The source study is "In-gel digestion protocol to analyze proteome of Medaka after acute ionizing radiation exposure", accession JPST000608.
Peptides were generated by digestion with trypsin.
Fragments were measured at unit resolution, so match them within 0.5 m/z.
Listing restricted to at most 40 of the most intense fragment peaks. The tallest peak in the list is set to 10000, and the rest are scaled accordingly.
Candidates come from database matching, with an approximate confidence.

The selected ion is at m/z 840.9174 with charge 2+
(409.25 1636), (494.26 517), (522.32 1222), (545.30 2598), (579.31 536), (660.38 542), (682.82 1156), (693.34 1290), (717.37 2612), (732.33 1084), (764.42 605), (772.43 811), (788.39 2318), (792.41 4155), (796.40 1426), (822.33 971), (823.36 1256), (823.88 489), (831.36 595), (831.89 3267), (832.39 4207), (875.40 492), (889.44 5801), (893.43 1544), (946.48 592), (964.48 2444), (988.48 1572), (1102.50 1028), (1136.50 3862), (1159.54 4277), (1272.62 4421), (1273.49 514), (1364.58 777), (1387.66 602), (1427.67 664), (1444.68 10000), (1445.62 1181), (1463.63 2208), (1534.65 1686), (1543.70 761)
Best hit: HVGDLGNVTAGDNNVAK
Certainty: 99%
Molecular formula: C69H113N23O26
Precursor mass error: -1.5 ppm
Intensity explained: 90%
Backbone bonds with an ion: 15 of 16
Precursor neutral mass: 1679.820 Da
Order not shown by the fragments: none
Explained peaks:
(409.25 1636) b4, (494.26 517) a5, (522.32 1222) b5, (545.30 2598) y5, (579.31 536) b6, (660.38 542) y6, (682.82 1156) b14 2+, (693.34 1290) b7, (717.37 2612) y7, (732.33 1084) b15 2+, (764.42 605) a8, (772.43 811) y16 2+, (788.39 2318) y8, (792.41 4155) b8, (796.40 1426) none, (822.33 971) none, (823.36 1256) none, (823.88 489) none, (831.36 595) none, (831.89 3267) none, (832.39 4207) p-H2O 2+, (875.40 492) b9-H2O, (889.44 5801) y9, (893.43 1544) b9, (946.48 592) b10-H2O, (964.48 2444) b10, (988.48 1572) y10, (1102.50 1028) y11, (1136.50 3862) b12, (1159.54 4277) y12, (1272.62 4421) y13, (1273.49 514) y13 isotope, (1364.58 777) b14, (1387.66 602) y14, (1427.67 664) y15-NH3, (1444.68 10000) y15, (1445.62 1181) y15 isotope, (1463.63 2208) b15, (1534.65 1686) b16, (1543.70 761) y16